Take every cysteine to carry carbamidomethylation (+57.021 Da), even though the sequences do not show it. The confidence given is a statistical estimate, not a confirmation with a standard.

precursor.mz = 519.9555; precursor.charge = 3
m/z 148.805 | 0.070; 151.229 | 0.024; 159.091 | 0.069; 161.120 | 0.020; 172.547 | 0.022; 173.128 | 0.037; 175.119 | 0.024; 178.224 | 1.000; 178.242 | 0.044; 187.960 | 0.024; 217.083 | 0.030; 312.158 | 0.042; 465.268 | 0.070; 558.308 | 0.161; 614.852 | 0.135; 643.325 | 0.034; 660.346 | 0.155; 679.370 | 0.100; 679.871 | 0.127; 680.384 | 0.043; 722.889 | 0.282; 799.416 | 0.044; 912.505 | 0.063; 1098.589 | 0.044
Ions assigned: 175.119 = y(1); 660.346 = y(6); 465.268 = y(8)++; 558.308 = y(9)++; 614.852 = y(10)++; 679.370 = y(11)++; 722.889 = y(12)++; 643.325 = y(6)-NH3; 799.416 = y(7)-NH3; 912.505 = y(8)-NH3; 1098.589 = y(9)-NH3; 312.158 = b(3)-H2O; 173.128 = a(2); 217.083 = internal SE; 159.091 = immonium W; 679.871 = y(11)++ iso1
Candidate: LSELWIRPPFSGR - 0.99
PTMs: none
Monoisotopic mass: 1556.8463 Da
Error: -1.1 ppm
Share of listed intensity explained: 53%
Bonds covered: 7 of 12
Neutral mass: 1556.845 Da
Order not fixed by the main ion series: I6-R7, P8-G12

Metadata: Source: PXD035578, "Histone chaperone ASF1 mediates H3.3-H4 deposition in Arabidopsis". Source organism: Arabidopsis thaliana. Sample conditions: strain: Col-0; method: IP-MS, 140 min gradient, Orbitrap. The digestion used trypsin. The fragments were produced by HCD.